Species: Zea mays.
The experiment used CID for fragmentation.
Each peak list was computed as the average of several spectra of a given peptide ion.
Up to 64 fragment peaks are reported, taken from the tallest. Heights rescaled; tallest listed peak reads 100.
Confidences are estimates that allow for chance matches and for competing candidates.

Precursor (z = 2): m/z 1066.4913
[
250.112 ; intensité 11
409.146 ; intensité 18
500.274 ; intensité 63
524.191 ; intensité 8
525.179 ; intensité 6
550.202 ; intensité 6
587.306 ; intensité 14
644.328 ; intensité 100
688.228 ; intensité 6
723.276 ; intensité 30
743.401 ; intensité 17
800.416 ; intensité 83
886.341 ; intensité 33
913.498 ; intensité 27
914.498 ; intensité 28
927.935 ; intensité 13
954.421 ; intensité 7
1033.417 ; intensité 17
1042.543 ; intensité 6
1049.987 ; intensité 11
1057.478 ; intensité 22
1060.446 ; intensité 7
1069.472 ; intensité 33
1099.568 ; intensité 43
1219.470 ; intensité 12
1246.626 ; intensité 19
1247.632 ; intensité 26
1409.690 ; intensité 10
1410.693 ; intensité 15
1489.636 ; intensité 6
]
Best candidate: NYMN(deam)AQYFGEIGVGSPQQK (more likely than not) / N(deam)YMNAQYFGEIGVGSPQQK (less likely) / NYMNAQ(deam)YFGEIGVGSPQQK (less likely)
Positional isomers that this scan does not fully resolve.
Annotated peaks (best match): y4 at 500.274, y5 at 587.306, y6 at 644.328, y7 at 743.401, y8 at 800.416, y9 at 913.498, y10 at 1042.543, y11 at 1099.568, y12 at 1246.626, y13 at 1409.690, y17^2+ at 927.935, b3 at 409.146, b4 at 524.191, b6 at 723.276, b7 at 886.341, b8 at 1033.417, b10 at 1219.470, a2 at 250.112, prec-18^2+ at 1057.478, y9 M+1 at 914.498, y12 M+1 at 1247.632, y13 M+1 at 1410.693